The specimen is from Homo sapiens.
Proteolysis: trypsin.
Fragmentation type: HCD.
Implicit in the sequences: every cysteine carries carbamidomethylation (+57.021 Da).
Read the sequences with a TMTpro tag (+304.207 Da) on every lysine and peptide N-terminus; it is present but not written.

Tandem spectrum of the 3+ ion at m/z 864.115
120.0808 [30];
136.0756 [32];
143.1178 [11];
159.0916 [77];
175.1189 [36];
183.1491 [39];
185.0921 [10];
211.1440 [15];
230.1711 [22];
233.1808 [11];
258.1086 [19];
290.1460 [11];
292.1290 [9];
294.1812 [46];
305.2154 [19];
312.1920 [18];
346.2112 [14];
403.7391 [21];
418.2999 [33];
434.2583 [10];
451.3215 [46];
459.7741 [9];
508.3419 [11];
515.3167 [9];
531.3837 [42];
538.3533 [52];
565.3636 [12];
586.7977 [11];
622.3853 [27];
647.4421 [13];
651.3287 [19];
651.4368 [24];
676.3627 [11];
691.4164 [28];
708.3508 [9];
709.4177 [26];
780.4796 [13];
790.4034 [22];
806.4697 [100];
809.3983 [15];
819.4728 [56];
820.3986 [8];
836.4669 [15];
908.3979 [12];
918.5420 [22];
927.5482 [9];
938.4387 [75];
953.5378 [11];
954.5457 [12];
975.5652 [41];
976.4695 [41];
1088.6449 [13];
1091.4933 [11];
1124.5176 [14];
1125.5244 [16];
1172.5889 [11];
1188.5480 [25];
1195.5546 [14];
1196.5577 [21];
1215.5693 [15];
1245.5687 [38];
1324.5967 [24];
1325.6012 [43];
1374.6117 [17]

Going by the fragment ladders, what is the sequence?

The precursor has m/z 864.115 and charge 3+, which gives a neutral mass of 2589.323 Da.

y ladder as read from the C-terminus, with water plus a proton (19.018) as the base:
y1 175.1189: +156.1011 = R
y2 290.1460: +115.0271 = D
y? 676.3627: +386.2167 = a gap, not read here
y? 790.4034: +114.0407 = N
y? 976.4695: +186.0661 = a gap that may be W, or A + D, or E + G (this step gives no order)
y? 1091.4933: +115.0238 = D
y? 1188.5480: +97.0547 = P
y? 1245.5687: +57.0207 = G
y? 1374.6117: +129.0430 = E
Remaining mass between the last y ion and MH+: 1215.72 = a gap, not read here

b ions in order from the N-terminus, measured from a proton (1.007):
b1 418.2999: +417.2926 = L/I with the terminal +304.21
b2 531.3837: +113.0838 = L/I
b3 691.4164: +160.0327 = C(+57.02)
b4 819.4728: +128.0564 = Q
b5 918.5420: +99.0692 = V
b6 975.5652: +57.0232 = G
b7 1088.6449: +113.0797 = L/I

Given the precursor mass, the b ion at 1088.6449 and the y ion at 1374.6117 break bonds that are 128.08 apart: Q

Reading, N- to C-terminus: LLCQVGLQEGPD<gap 186.0661>N<gap 386.2167>DR (unresolved stretches are given as masses). Mass does not tell L from I, so L stands for either.

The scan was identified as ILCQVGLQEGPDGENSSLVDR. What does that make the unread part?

186.0661 Da is GE, whose residues add up to 186.064.
386.2167 Da is SSLV, whose residues add up to 386.217.
The peptide's calculated mass is 2589.303 Da.

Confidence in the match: very likely, 90%
Peak annotations:
175.1189 → y1
290.1460 → y2
305.2154 → intact tag
418.2999 → b1
531.3837 → b2
676.3627 → y6
691.4164 → b3
790.4034 → y7
819.4728 → b4
918.5420 → b5
975.5652 → b6
976.4695 → y9
1088.6449 → b7
1091.4933 → y10
1188.5480 → y11
1245.5687 → y12
1374.6117 → y13